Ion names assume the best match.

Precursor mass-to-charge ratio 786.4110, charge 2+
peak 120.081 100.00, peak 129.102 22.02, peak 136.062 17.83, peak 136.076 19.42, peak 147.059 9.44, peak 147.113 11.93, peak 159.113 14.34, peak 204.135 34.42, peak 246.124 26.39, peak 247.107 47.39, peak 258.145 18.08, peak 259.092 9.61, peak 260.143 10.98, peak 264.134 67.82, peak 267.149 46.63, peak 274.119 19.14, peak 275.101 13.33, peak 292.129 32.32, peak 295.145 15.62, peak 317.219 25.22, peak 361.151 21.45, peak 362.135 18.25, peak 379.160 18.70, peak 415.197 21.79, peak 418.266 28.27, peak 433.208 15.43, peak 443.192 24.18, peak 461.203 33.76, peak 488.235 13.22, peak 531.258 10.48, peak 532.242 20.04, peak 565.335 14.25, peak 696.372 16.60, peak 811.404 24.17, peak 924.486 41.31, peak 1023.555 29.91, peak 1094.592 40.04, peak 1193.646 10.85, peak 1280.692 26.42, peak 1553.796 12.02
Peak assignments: 147.113 y1, 204.135 y2, 317.219 y3, 418.266 y4, 565.335 y5, 696.372 y6, 811.404 y7, 924.486 y8, 1023.555 y9, 1094.592 y10, 1280.692 y12, 292.129 b2, 379.160 b3, 129.102 y1-H2O, 274.119 b2-H2O, 275.101 b2-NH3, 361.151 b3-H2O, 362.135 b3-NH3, 461.203 b4-NH3, 531.258 b5-H2O, 532.242 b5-NH3, 264.134 a2, 258.145 internal-SVA, 120.081 Imm-F, 136.076 Imm-Y
Leading candidate: QYSVAVLDMFTLGK, 99%
Calculated mass: 1570.8065 Da
Backbone bonds with an ion: 12 of 13
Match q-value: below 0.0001
Measured neutral mass: 1570.807 Da
Residues whose order the peaks leave open: Q1-Y2

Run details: The sample under study is from Bacillus subtilis subsp. subtilis str. 168. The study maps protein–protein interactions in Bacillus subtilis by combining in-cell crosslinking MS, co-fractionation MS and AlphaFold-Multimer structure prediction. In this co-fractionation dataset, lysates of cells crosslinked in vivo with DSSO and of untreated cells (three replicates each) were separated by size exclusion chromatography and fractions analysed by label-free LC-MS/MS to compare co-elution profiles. The sample: strain: 168. Peptides were produced with trypsin as the protease. For these measurements the instrument was Q Exactive.